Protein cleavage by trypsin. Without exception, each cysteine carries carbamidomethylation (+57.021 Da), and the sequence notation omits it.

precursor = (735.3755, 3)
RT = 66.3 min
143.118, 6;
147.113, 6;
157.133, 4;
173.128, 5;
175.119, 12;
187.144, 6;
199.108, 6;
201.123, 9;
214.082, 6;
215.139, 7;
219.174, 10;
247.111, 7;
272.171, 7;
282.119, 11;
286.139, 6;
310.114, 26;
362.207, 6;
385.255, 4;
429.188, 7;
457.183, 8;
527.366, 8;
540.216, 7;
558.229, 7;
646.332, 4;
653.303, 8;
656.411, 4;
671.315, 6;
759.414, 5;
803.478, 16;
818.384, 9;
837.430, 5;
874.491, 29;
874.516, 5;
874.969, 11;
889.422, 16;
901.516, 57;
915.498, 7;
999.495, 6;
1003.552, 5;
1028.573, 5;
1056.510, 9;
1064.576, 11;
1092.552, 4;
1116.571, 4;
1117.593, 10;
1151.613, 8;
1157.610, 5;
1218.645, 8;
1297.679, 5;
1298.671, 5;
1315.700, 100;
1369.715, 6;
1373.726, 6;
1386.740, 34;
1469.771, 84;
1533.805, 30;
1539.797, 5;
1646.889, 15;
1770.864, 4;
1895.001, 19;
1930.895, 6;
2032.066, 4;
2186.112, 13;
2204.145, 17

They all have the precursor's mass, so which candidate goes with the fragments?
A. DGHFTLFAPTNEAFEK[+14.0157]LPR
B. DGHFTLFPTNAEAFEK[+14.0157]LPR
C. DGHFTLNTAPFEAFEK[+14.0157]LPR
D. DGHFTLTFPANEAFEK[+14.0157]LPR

The answer is DGHFTLFAPTNEAFEK[+14.0157]LPR, option A.

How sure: 0.90
Peak labels:
* 1315.700 = y11
* 1386.740 = y12
* 1533.805 = y13
* 310.114 = b3
* 1895.001 = y16
* 889.422 = b8
* 803.478 = y6
* 1646.889 = y14
* 175.119 = y1
* 282.119 = a3
* 1117.593 = y9
* 818.384 = b7
* 1218.645 = y10
* 457.183 = b4
* 653.303 = b6-H2O
* 527.366 = y4
* 272.171 = y2
* 215.139 = internal TL
* 558.229 = b5
* 429.188 = a4
* 540.216 = b5-H2O
* 362.207 = internal FTL
* 1369.715 = y12-NH3
* 671.315 = b6
* 199.108 = internal PT
* 187.144 = internal TL-CO
* 1298.671 = y11-NH3
* 874.516 = y7
* 1297.679 = y11-H2O
* 1003.552 = y8
* 2032.066 = y17
* 385.255 = y3
* 656.411 = y5